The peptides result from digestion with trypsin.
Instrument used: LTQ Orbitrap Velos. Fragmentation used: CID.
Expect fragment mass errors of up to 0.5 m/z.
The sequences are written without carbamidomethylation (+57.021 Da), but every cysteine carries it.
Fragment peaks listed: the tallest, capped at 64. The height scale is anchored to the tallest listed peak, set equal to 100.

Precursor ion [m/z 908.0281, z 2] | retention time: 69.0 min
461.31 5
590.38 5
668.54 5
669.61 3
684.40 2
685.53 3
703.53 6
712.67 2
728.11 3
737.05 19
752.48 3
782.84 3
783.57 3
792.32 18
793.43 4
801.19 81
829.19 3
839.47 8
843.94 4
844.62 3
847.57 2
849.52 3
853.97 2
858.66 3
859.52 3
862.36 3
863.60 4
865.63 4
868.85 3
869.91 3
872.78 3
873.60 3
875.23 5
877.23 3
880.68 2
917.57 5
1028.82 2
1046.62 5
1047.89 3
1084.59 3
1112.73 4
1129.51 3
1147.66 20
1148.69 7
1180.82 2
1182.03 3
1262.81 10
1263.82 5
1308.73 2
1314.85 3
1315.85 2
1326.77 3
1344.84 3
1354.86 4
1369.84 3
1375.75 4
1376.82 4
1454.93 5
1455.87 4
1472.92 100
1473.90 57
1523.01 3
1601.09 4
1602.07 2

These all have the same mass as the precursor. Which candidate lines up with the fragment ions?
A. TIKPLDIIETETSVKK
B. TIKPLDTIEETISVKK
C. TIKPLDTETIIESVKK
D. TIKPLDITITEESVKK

The answer is C. Matched b and y ion counts: 11 for A, 11 for B, 15 for C and 11 for D.

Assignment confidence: firm
Ion assignments: 461.31 y4, 590.38 y5, 703.53 y6, 917.57 y8, 1046.62 y9, 1147.66 y10, 1262.81 y11, 1375.75 y12, 1472.92 y13, 737.05 y13²⁺, 801.19 y14²⁺, 668.54 b6, 1112.73 b10, 1354.86 b12, 685.53 y6-H2O, 1454.93 y13-H2O, 792.32 y14-H2O²⁺, 752.48 b7-NH3, 1326.77 a12, 669.61 b6 13C, 1148.69 y10 13C, 1263.82 y11 13C, 1376.82 y12 13C, 1473.90 y13 13C